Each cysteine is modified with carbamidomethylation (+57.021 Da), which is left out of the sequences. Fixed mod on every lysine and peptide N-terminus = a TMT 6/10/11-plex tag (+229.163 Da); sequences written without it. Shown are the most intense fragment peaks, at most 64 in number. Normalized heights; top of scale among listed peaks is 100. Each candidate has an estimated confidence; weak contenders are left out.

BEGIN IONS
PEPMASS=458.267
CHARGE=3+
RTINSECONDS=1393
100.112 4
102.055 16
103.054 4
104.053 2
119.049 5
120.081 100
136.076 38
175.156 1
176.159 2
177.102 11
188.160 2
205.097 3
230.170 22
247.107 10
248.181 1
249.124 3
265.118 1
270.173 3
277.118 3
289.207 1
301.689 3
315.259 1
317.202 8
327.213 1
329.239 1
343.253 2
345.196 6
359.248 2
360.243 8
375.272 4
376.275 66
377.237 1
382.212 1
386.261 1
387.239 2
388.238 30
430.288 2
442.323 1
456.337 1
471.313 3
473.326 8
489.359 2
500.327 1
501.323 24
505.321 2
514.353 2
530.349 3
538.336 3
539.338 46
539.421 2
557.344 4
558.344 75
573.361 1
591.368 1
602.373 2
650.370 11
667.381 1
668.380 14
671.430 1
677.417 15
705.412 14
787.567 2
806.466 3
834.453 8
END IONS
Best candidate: SALGFEYK
Reliability: 0.99
Mods: only the fixed ones | Formula: C59[13C]8H103N11[15N]2O17 | Explained intensity: 85% | Bonds covered: 7 of 7 | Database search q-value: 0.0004 | Residues the ladder does not order: none
Peak labels:
102.055	E immonium
120.081	F immonium
136.076	Y immonium
177.102	internal GF-CO
205.097	internal GF
230.170	tag ion
249.124	internal FE-CO
270.173	y2^2+
277.118	internal FE
289.207	a1
317.202	b1
359.248	y1-NH3
360.243	a2
376.275	y1
388.238	b2
473.326	a3
501.323	b3
530.349	a4
539.338	y2
558.344	b4
650.370	y3-H2O
668.380	y3
677.417	a5
705.412	b5
834.453	b6

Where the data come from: The sample under study is from Gallus gallus. Sample conditions: strain: specific-pathogen-free chicken; material: bursa of Fabricius; fraction: 5. The digestion used trypsin. Instrument and fragmentation method: Q Exactive Plus, HCD.